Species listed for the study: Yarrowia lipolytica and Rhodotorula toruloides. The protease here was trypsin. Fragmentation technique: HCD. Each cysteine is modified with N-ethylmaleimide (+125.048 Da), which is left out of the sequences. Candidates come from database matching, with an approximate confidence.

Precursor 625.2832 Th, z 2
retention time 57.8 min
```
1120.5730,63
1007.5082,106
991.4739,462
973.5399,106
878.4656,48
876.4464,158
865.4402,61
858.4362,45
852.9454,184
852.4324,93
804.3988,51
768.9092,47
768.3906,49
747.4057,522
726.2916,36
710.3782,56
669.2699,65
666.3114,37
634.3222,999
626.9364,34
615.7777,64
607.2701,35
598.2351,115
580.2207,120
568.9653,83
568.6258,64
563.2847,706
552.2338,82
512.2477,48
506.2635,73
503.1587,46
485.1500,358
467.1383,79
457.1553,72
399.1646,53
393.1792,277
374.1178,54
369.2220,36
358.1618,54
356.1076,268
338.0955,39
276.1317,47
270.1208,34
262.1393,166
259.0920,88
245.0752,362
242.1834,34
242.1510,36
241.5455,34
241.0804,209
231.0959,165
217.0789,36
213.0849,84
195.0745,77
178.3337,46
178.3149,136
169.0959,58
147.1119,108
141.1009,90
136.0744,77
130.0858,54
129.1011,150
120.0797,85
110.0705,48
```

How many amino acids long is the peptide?
11 residues in total.

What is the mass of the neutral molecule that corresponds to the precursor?
Evaluating 2 × (m/z − 1.00728) gives 1248.552 Da.

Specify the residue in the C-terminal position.
The residue is lysine (K).

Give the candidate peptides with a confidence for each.
EEDELAGLMDK (99%)

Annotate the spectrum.
- 129.1011: y1-18
- 130.0858: y1-17
- 147.1119: y1
- 231.0959: a2
- 241.0804: b2-18
- 242.1510: int(LAG)
- 245.0752: int(ED)
- 259.0920: b2
- 262.1393: y2
- 356.1076: b3-18
- 358.1618: int(DEL)
- 374.1178: b3
- 393.1792: y3
- 485.1500: b4-18
- 503.1587: b4
- 506.2635: y4
- 563.2847: y5
- 598.2351: b5-18
- 634.3222: y6
- 669.2699: b6-18
- 726.2916: b7-18
- 747.4057: y7
- 858.4362: y8-18
- 876.4464: y8
- 991.4739: y9

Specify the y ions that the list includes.
y1, y2, y3, y4, y5, y6, y7, y8 and y9.

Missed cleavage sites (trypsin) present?
No missed sites.